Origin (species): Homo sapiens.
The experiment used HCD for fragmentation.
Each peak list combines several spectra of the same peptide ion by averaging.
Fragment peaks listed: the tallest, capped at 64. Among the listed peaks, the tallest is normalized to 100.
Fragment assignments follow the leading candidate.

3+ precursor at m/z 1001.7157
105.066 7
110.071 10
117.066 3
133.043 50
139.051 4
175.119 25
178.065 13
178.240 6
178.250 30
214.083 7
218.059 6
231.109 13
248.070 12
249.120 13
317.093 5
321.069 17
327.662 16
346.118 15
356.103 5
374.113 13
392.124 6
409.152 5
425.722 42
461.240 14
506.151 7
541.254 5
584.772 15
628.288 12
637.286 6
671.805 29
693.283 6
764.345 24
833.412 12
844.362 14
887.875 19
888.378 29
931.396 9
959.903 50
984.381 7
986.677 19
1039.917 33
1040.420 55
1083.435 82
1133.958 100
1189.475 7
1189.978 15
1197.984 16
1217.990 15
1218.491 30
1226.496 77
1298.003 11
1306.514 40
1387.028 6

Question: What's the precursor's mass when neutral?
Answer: By the relation M = (m/z − 1.00728) × 3, M is 3002.125 Da.

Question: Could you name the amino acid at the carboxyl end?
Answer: That is arginine (R).

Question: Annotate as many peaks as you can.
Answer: {"175.119": "y1", "327.662": "y4^2", "425.722": "y6^2", "461.240": "y7^2", "541.254": "y8^2", "584.772": "y9^2", "628.288": "y10^2", "671.805": "y11^2", "764.345": "y13^2", "844.362": "y14^2", "887.875": "y15^2", "931.396": "y16^2", "959.903": "y17^2", "1039.917": "y18^2", "1083.435": "y19^2", "1133.958": "y20^2", "1197.984": "y21^2", "1226.496": "y22^2", "1306.514": "y23^2", "392.124": "b4", "637.286": "y4-NH3", "833.412": "y6-NH3", "1189.475": "y21-NH3^2", "1217.990": "y22-NH3^2", "1298.003": "y23-NH3^2", "214.083": "b3-H2O", "374.113": "b4-H2O", "117.066": "a2", "218.059": "int. C[+57.0215]G", "248.070": "int. SC[+57.0215]", "321.069": "int. C[+57.0215]C[+57.0215]", "346.118": "int. C[+57.0215]GQ", "506.151": "int. C[+57.0215]C[+57.0215]GQ", "133.043": "immonium C(cam)", "888.378": "y15^2 M+1", "1040.420": "y18^2 M+1", "1189.978": "y21-NH3^2 M+1", "1218.491": "y22-NH3^2 M+1"}

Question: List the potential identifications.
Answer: GSSC[+57.0215]C[+57.0215]GQTSC[+57.0215]GSSC[+57.0215]GQSSSC[+57.0215]APVYC[+57.0215]RR
Match confidence: near certain

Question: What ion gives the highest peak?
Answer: The ion y20^2 accounts for m/z 1133.958: the last 20 residues (TSCGSSCGQSSSCAPVYCRR), charge 2+.